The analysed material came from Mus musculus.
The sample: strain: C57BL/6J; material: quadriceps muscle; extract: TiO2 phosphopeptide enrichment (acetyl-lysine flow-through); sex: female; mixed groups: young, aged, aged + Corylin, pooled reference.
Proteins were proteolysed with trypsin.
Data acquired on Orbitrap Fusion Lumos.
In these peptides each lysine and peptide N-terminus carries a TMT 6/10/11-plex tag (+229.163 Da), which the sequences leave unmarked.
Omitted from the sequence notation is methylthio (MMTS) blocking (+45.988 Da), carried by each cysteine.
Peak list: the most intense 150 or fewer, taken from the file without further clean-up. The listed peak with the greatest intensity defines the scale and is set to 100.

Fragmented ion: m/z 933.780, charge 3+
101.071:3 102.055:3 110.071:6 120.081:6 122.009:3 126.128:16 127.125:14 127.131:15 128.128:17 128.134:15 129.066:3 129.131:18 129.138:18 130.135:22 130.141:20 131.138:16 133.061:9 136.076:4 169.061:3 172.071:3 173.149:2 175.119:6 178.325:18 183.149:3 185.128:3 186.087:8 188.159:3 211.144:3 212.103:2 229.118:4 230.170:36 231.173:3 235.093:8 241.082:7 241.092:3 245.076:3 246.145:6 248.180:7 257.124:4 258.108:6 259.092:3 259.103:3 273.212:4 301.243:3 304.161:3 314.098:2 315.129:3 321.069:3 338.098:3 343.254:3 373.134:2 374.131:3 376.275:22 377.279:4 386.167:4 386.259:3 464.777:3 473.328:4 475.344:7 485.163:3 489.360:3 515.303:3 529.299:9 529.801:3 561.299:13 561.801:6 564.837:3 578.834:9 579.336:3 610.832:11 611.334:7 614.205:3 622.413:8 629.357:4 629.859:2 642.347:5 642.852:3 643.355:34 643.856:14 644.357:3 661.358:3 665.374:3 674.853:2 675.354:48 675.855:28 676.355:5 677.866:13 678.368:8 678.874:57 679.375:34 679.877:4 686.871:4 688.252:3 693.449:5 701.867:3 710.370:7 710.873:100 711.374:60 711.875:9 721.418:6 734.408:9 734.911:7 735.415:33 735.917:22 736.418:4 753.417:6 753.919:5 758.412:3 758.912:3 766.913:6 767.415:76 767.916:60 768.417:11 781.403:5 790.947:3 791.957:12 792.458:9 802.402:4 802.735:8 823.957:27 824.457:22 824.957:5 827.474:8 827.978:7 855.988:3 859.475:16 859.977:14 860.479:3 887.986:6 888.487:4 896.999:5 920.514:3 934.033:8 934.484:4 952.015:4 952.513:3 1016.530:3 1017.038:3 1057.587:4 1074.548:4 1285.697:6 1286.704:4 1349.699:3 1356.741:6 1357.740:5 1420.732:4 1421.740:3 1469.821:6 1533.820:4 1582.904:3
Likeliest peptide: M[Oxidation]KEEEVEALLAGQEDSNGCIN, high, 99%
Modified residues: oxidation on M1
Chemical formula: C109[13C]8H193N27[15N]2O43S3
Explained intensity: 59%
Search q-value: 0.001
Taxon: Mus musculus
Order not shown by the fragments: M1-E5, D15-C19
Identified fragments: 133.06 y1 | 246.15 y2 | 561.30 b5^2+ | 610.83 b6^2+ | 1349.70 b7 | 675.35 b7^2+ | 1420.73 b8 | 710.87 b8^2+ | 1533.82 b9 | 767.42 b9^2+ | 823.96 b10^2+ | 859.48 b11^2+ | 887.99 b12^2+ | 952.02 b13^2+ | 1016.53 b14^2+ | 229.12 y2-17 | 1057.59 b5-64 | 1285.70 b7-64 | 1356.74 b8-64 | 701.87 b8-18^2+ | 1469.82 b9-64 | 758.41 b9-18^2+ | 1582.90 b10-64 | 241.09 internal SNG-18 | 257.12 internal AGQ | 259.10 internal SNG | 315.13 internal GQE | 321.07 internal NGC | 373.13 internal QED | 374.13 internal DSNG | 386.17 internal AGQE | 101.07 imm(Q) | 102.06 imm(E) | 230.17 cleaved tag | 126.13 reporter ion | 127.13 reporter ion | 127.13 reporter ion | 128.13 reporter ion | 128.13 reporter ion | 129.13 reporter ion | 129.14 reporter ion | 130.14 reporter ion | 130.14 reporter ion | 131.14 reporter ion | 231.17 cleaved tag M+1 | 561.80 b5^2+ M+1 | 611.33 b6^2+ M+1 | 675.86 b7^2+ M+1 | 676.36 b7^2+ M+2 | 711.37 b8^2+ M+1 | 711.88 b8^2+ M+2 | 758.91 b9-18^2+ M+1 | 767.92 b9^2+ M+1 | 768.42 b9^2+ M+2 | 824.46 b10^2+ M+1 | 824.96 b10^2+ M+2 | 859.98 b11^2+ M+1 | 860.48 b11^2+ M+2 | 888.49 b12^2+ M+1 | 952.51 b13^2+ M+1 | 1017.04 b14^2+ M+1 | 1286.70 b7-64 M+1 | 1357.74 b8-64 M+1 | 1421.74 b8 M+1